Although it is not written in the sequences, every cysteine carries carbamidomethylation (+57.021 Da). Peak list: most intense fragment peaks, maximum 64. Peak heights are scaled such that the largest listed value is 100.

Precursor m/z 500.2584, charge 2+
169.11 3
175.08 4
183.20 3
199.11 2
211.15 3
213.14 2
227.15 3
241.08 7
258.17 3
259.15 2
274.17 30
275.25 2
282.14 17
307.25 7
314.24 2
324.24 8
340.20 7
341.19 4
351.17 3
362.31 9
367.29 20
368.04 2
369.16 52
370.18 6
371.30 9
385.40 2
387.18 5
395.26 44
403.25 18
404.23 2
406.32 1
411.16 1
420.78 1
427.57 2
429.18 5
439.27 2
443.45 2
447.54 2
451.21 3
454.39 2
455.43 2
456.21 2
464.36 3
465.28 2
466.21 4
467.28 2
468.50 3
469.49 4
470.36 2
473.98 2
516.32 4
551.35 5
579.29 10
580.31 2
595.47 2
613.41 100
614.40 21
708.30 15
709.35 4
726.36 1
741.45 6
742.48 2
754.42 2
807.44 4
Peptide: EEQPLEVR (confidence 99%)
Modified residues: none
Theoretical neutral mass: 998.5033 Da
Cleavages seen: 6 of 7
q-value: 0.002
Observed mass: 998.502 Da
Specificity: one end was not made by the enzyme
Order not fixed by the main ion series: none
Peak assignments:
169.11 3 none
175.08 4 y1
183.20 3 none
199.11 2 none
211.15 3 none
213.14 2 none
227.15 3 none
241.08 7 b2-18
258.17 3 none
259.15 2 none
274.17 30 y2
275.25 2 none
282.14 17 none
307.25 7 y5(2+)
314.24 2 none
324.24 8 none
340.20 7 none
341.19 4 none
351.17 3 none
362.31 9 y6-18(2+)
367.29 20 none
368.04 2 none
369.16 52 b3-18
370.18 6 none
371.30 9 y6(2+)
385.40 2 none
387.18 5 b3
395.26 44 none
403.25 18 y3
404.23 2 y3+i
406.32 1 none
411.16 1 none
420.78 1 none
427.57 2 none
429.18 5 none
439.27 2 none
443.45 2 none
447.54 2 none
451.21 3 none
454.39 2 none
455.43 2 none
456.21 2 none
464.36 3 none
465.28 2 none
466.21 4 b4-18
467.28 2 none
468.50 3 none
469.49 4 none
470.36 2 none
473.98 2 none
516.32 4 y4
551.35 5 none
579.29 10 b5-18
580.31 2 none
595.47 2 none
613.41 100 y5
614.40 21 y5+i
708.30 15 b6-18
709.35 4 none
726.36 1 b6
741.45 6 y6
742.48 2 y6+i
754.42 2 none
807.44 4 b7-18

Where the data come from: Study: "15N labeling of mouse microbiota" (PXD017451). The sample: organism: Mus musculus gut microbiota; material: stool; treatment: 15N-labelled diet; mixture: labelled sample plus unlabelled day 0 reference. Digestion enzyme: trypsin. Fragmentation: CID; instrument: LTQ Orbitrap Elite. The fragment scans are low resolution (about ±0.5 m/z).